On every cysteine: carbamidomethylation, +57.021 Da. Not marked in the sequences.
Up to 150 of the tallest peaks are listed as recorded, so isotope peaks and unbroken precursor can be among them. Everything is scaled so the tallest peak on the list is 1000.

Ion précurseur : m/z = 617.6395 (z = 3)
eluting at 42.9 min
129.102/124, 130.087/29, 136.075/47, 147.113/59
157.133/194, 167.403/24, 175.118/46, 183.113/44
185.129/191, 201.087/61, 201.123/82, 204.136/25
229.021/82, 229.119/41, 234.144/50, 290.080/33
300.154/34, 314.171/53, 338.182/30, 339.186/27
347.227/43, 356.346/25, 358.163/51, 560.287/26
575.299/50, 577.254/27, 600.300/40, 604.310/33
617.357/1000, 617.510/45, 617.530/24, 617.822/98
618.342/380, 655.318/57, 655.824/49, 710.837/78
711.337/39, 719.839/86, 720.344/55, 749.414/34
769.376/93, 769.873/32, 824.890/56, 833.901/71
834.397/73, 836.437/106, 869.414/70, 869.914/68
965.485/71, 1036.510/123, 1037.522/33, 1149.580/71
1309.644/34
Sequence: LAEVECLAESHQHLSK
P(correct): 0.99
Elemental formula: C78H127N23O27S; Mass error: -1.4 ppm; Matched intensity: 56%; Cleavages seen: 13 of 15; Measured neutral mass: 1849.897 Da
What each peak is: 129.102 y1-H2O, 130.087 y1-NH3, 147.113 y1, 157.133 a2, 183.113 int. LS-H2O, 185.129 b2, 201.087 int. AE, 201.123 int. LS, 229.119 int. EV, 234.144 y2, 290.080 int. EC, 300.154 int. AEV, 314.171 b3, 338.182 int. HLS, 347.227 y3, 358.163 int. EVE, 575.299 y10^2, 655.318 y11^2, 655.824 y11^2 13C, 710.837 y12-H2O^2, 711.337 y12-H2O^2 13C, 719.839 y12^2, 720.344 y12^2 13C, 749.414 y6, 769.376 y13^2, 769.873 y13^2 13C, 824.890 y14-H2O^2, 833.901 y14^2, 834.397 y14^2 13C, 836.437 y7, 869.414 y15^2, 869.914 y15^2 13C, 965.485 y8, 1036.510 y9, 1037.522 y9 13C, 1149.580 y10, 1309.644 y11

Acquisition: The sample is from Homo sapiens. Recorded for this sample: material: frontal cortex; clinical group: Alzheimer's disease. For digestion, trypsin was used. Instrument: Orbitrap Eclipse, HCD.